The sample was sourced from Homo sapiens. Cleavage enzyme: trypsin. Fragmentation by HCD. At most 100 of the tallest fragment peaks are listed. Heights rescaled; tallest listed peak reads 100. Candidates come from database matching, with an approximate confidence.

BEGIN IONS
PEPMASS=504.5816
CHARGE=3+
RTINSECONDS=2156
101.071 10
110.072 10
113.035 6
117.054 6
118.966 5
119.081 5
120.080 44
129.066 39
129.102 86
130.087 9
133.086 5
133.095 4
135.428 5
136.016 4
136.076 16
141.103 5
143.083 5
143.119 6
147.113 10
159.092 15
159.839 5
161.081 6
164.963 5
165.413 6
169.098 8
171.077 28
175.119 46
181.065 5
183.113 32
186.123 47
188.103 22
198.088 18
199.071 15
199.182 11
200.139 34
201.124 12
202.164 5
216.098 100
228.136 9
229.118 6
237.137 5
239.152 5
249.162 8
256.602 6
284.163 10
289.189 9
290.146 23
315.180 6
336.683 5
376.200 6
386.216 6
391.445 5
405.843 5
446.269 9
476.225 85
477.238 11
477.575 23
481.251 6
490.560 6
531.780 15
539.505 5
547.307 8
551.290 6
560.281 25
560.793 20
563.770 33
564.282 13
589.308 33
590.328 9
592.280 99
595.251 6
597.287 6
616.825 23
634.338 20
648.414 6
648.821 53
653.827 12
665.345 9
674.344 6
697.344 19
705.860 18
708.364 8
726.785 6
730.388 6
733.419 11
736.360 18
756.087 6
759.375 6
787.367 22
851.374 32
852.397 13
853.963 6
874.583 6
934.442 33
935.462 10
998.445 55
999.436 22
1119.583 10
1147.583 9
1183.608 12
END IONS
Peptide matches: {"TNIGKFDM(+15.99)IWDR": 0.99}
Modifications: oxidation on M8; Precursor error: -0.6 ppm; Protein: Thiopurine S-methyltransferase (TPMT, P51580); Position in protein: 141-152; Taxon: Homo sapiens; Measured neutral mass: 1510.723 Da; Order not shown by the fragments: T1-N2, D7-M8
Identified fragments: 120.080: imm(F); 159.092: imm(W); 175.119: y1; 186.123: internal-GK; 188.103: a2; 198.088: b2-H2O; 199.071: b2-NH3; 200.139: internal-NI-CO; 216.098: b2; 228.136: internal-NI; 290.146: y2; 476.225: y3; 560.281: y9-CH4SO++; 563.770: y8++; 589.308: y4; 592.280: y9++; 616.825: y10-CH4SO++; 648.821: y10++; 787.367: y6-CH4SO; 851.374: y6; 934.442: y7-CH4SO; 998.445: y7